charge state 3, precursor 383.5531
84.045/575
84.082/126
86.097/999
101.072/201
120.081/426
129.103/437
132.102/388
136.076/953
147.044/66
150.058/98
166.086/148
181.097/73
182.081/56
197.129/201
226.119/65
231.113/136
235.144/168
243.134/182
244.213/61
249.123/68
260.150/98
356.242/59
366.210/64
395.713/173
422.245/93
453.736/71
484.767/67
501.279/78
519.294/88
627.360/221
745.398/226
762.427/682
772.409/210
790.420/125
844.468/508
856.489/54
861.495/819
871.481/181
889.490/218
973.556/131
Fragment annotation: 132.102 y1; 627.360 b5; 790.420 b6; 395.713 b6++; 889.490 b7; 243.134 y2-NH3; 772.409 b6-H2O; 871.481 b7-H2O; 101.072 a1; 762.427 a6; 861.495 a7; 84.045 Imm-Q-NH3; 84.082 Imm-K-NH3; 86.097 Imm-L/I; 136.076 Imm-Y
Likeliest peptide: QRKDVYVQL
Confidence: 98%
Mods: none
Elemental formula: C51H85N15O15
Mass error: +2.2 ppm
Explained intensity: 63%
Bonds covered: 4 of 8
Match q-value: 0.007
Source protein: Lamina-associated polypeptide 2, isoform alpha (TMPO, P42166)
Position in protein: 32-40
Organism: Homo sapiens
Residues the ladder does not order: Q1-V5

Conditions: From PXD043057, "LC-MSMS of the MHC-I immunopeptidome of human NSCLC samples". Source organism: Homo sapiens. Conditions of this sample: material: lung tumor tissue; clinical group: non-small cell lung carcinoma; extract: MHC class I immunoprecipitation (W6/32), eluted peptides. The analysis was done without digesting the sample with a protease. The mass spectrometer was orbitrap.